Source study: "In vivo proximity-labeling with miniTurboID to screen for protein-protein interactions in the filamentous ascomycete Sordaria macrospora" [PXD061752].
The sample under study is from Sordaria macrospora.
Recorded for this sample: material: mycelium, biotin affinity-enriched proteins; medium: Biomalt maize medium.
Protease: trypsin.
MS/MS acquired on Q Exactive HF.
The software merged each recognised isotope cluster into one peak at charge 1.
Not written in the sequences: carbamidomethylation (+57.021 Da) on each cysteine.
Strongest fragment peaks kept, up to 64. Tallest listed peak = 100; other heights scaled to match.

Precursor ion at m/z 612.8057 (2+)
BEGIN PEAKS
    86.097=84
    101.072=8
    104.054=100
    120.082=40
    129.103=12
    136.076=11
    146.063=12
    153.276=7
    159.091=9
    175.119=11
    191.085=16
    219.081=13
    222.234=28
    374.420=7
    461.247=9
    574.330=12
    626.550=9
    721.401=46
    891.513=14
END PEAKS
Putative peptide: MSDGLFLNTAR
Certainty: 99%
Mass error: -0.0 ppm
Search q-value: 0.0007
From protein: Isocitrate dehydrogenase [NAD] subunit 2, mitochondrial (SMACR_00855, A0A8S9A8N9)
Taxon: Sordaria macrospora
Precursor neutral mass: 1223.597 Da
Explained peaks:
- 86.097: L/I immonium
- 104.054: M immonium
- 120.082: F immonium
- 175.119: y1
- 191.085: a2
- 219.081: b2
- 461.247: y4
- 574.330: y5
- 721.401: y6
- 891.513: y8